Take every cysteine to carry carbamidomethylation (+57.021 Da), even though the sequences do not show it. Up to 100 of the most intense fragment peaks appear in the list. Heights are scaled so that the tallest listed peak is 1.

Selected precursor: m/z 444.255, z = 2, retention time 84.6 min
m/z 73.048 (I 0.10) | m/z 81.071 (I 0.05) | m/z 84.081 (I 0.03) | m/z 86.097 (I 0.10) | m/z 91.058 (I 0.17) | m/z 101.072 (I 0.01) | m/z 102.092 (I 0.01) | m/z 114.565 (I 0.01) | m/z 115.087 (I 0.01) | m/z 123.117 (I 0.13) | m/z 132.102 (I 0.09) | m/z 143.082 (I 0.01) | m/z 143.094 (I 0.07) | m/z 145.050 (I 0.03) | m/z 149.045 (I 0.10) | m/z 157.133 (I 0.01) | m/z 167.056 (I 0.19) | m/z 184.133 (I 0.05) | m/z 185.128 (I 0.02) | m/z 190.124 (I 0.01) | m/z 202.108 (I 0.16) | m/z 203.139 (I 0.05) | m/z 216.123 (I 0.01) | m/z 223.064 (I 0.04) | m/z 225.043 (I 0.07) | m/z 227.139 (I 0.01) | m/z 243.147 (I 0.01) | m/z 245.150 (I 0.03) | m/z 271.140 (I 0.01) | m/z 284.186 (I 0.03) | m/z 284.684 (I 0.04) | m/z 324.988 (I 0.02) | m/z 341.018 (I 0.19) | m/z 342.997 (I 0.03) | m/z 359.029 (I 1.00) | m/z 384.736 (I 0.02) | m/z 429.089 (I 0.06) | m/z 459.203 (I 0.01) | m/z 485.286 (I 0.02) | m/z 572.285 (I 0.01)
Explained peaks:
m/z 132.102: y1 +L
m/z 203.139: y2 +A
m/z 143.082: b2 +AA
m/z 271.140: b3 +Q
m/z 459.203: b5 +MG
m/z 572.285: b6 +I
m/z 185.128: y2-H2O
m/z 115.087: a2
m/z 243.147: a3
m/z 86.097: Imm-L/I
m/z 101.072: Imm-Q
Proposed peptide: AAQMGILAL [high, 90%]
Modified residues: none | Monoisotopic mass: 886.4946 Da | Matched intensity: 11% | Bonds covered: 6 of 8 | Measured neutral mass: 886.495 Da | Peptide ends: one end was not made by the enzyme | Stretches of unproven order: M4-G5

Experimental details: Derived from Ectocarpus siliculosus. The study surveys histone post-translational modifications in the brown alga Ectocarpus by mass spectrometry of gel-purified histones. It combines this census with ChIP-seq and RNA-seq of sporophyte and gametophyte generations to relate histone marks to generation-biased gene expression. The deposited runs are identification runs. Sample conditions: strain: Ec32; material: histones from isolated nuclei; extract: acid-extracted histones, SDS-PAGE gel band, protease digest. The digesting enzyme was trypsin. The spectra come from Q Exactive HF-X, and fragmentation was by HCD.